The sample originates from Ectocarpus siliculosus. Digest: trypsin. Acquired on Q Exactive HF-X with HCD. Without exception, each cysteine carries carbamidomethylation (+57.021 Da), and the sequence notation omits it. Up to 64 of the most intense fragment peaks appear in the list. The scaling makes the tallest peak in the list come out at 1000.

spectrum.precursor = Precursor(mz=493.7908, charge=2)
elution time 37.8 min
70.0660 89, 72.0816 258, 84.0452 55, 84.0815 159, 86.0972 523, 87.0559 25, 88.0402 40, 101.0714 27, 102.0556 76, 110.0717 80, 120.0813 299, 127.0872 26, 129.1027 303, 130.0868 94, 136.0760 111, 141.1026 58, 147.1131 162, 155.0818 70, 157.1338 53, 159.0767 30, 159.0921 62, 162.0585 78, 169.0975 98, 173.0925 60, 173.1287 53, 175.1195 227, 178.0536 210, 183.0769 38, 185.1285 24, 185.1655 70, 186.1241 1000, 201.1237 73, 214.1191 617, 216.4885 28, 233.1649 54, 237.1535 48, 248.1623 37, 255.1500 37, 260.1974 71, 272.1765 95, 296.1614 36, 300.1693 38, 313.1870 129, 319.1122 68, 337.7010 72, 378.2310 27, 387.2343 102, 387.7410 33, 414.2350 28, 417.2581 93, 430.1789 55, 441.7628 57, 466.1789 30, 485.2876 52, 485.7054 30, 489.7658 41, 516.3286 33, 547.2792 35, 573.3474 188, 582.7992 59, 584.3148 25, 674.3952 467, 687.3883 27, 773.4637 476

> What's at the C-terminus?
Arginine (R).

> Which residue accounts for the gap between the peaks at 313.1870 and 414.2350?
The gap comes to 101.0480. The residue that fits is threonine (T), residue mass 101.0477.

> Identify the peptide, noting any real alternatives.
1) NVVTGVGGKR: 99%

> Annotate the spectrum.
  175.12 y(1)
  417.26 y(4)
  516.33 y(5)
  573.35 y(6)
  674.40 y(7)
  337.70 y(7)^2+
  773.46 y(8)
  387.23 y(8)^2+
  214.12 b(2)
  313.19 b(3)
  414.24 b(4)
  378.23 y(8)-H2O^2+
  296.16 b(3)-NH3
  87.06 a(1)
  186.12 a(2)
  159.08 int(TG)
  173.13 int(VT-CO)
  201.12 int(VT)
  72.08 imm V
  84.08 imm K-NH3

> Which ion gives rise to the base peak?
It is a(2) at m/z 186.1241: the first 2 residues (NV), charge 1+, minus CO.

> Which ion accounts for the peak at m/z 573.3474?
Identity of m/z 573.3474: y(6) - the last 6 residues (GVGGKR), charge 1+.

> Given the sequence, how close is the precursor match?
The m/z should be 493.7907 in theory, so the error is +0.2 ppm.